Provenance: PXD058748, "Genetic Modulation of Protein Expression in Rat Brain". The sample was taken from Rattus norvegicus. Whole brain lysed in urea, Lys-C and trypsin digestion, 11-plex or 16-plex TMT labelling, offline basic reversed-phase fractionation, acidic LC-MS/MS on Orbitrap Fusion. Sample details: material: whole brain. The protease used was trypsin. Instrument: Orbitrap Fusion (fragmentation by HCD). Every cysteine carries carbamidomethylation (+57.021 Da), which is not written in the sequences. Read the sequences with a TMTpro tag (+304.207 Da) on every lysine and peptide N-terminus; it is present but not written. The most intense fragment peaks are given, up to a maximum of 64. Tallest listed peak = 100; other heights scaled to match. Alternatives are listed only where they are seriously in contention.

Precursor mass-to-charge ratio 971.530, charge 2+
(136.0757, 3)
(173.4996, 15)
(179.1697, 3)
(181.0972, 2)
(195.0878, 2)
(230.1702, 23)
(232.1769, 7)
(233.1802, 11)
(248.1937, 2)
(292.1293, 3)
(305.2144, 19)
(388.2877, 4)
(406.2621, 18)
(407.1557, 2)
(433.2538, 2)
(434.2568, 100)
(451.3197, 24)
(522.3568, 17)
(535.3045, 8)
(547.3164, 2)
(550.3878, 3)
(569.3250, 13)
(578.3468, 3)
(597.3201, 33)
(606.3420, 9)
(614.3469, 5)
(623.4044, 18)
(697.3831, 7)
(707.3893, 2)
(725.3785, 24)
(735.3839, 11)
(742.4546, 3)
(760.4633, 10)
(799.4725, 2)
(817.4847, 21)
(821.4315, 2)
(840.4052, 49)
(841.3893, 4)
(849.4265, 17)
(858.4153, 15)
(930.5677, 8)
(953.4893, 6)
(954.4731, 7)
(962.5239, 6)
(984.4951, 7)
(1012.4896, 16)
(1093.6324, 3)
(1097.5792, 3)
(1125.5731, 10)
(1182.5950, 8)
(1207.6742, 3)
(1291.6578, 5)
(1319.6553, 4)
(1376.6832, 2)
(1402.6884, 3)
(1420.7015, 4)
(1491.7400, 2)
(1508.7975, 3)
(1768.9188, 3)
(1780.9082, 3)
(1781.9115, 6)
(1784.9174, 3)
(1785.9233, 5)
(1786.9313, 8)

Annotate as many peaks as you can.
y1 (451.3197) | y2 (522.3568) | y3 (623.4044) | y4 (760.4633) | y5 (817.4847) | y6 (930.5677) | y7 (1093.6324) | y7²⁺ (547.3164) | y8 (1207.6742) | y11 (1508.7975) | b1 (434.2568) | b2 (535.3045) | b3 (606.3420) | b4 (735.3839) | b5 (849.4265) | b6 (1012.4896) | b7 (1125.5731) | b8 (1182.5950) | b9 (1319.6553) | b10 (1420.7015) | b11 (1491.7400) | y4-H2O (742.4546) | y5-H2O (799.4725) | b10-H2O (1402.6884) | a1 (406.2621) | a3 (578.3468) | a4 (707.3893) | a5 (821.4315) | a6 (984.4951) | a7 (1097.5792) | a9 (1291.6578) | prec-H2O²⁺ (962.5239) | int GH (195.0878) | int ENY (407.1557) | immonium Y (136.0757) | tag ion (305.2144)

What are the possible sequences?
{"ETAENYLGHTAK": "99%"}